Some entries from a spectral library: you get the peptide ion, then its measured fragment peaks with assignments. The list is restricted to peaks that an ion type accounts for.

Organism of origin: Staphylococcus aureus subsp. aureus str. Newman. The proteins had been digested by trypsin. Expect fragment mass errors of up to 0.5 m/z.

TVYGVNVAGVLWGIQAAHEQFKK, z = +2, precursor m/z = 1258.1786
m/z 715.51 intensité 15 (b7-18); m/z 786.54 intensité 18 (b8-18);
m/z 816.52 intensité 27 (y6); m/z 887.51 intensité 18 (y7);
m/z 943.63 intensité 13 (b10-17); m/z 958.65 intensité 23 (y8);
m/z 960.65 intensité 9 (b10); m/z 998.83 intensité 17 (y18(2+));
m/z 1068.67 intensité 13 (y9-18); m/z 1069.71 intensité 27 (y9-17);
m/z 1073.71 intensité 13 (b11); m/z 1076.89 intensité 33 (y20(2+));
m/z 1086.82 intensité 32 (y9); m/z 1158.43 intensité 69 (y21(2+));
m/z 1199.83 intensité 16 (y10); m/z 1442.90 intensité 91 (y12);
m/z 1443.93 intensité 46 (y12 13C); m/z 1555.94 intensité 100 (y13);
m/z 1556.93 intensité 60 (y13 13C); m/z 1637.04 intensité 21 (y14-18);
m/z 1638.12 intensité 11 (y14-18 13C); m/z 1655.04 intensité 17 (y14);
m/z 1656.15 intensité 14 (y14 13C); m/z 1712.08 intensité 59 (y15);
m/z 1713.04 intensité 59 (y15 13C); m/z 1783.14 intensité 79 (y16);
m/z 1783.99 intensité 52 (y16 13C); m/z 1966.15 intensité 11 (b19);
m/z 1996.23 intensité 11 (y18); m/z 1997.19 intensité 16 (y18 13C)
P(correct): 99%